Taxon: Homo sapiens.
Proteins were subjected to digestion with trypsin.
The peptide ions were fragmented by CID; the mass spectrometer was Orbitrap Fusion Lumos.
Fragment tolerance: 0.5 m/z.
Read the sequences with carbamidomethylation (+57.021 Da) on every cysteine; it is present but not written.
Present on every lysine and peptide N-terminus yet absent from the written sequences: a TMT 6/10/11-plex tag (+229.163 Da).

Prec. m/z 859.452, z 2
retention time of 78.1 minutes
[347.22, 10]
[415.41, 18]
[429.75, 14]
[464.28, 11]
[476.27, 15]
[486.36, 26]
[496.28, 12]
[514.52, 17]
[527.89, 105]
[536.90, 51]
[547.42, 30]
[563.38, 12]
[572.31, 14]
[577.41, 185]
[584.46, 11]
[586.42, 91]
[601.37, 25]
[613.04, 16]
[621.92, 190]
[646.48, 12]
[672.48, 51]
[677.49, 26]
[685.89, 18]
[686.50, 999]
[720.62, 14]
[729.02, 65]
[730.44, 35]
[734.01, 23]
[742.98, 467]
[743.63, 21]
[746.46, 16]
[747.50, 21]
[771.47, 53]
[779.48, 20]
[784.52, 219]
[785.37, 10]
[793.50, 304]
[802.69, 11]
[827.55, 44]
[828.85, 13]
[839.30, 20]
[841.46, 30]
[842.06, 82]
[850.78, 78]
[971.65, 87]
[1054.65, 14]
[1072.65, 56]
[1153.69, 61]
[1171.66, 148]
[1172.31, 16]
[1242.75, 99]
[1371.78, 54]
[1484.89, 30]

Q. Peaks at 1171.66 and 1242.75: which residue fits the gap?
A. The gap equals 71.09 and corresponds to alanine (A), which has a residue mass of 71.04.

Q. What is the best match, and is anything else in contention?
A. AYHEQLTVAEITN
Est. probability: 99%

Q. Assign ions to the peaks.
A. 347.22 (y3); 476.27 (y4); 547.42 (y5); 747.50 (y7); 601.37 (b3); 971.65 (b6); 486.36 (b6 2+); 1072.65 (b7); 536.90 (b7 2+); 1171.66 (b8); 586.42 (b8 2+); 1242.75 (b9); 621.92 (b9 2+); 1371.78 (b10); 686.50 (b10 2+); 1484.89 (b11); 742.98 (b11 2+); 793.50 (b12 2+); 841.46 (b5-NH3); 1054.65 (b7-H2O); 527.89 (b7-H2O 2+); 1153.69 (b8-H2O); 577.41 (b8-H2O 2+); 784.52 (b12-H2O 2+)

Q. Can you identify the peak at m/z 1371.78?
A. m/z 1371.78: b10, the first 10 residues (AYHEQLTVAE), charge 1+.

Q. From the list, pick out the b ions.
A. b3, b6, b7, b8, b9, b10, b11 and b12.

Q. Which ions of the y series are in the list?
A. y3, y4, y5 and y7.

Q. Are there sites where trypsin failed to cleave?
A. No site was missed.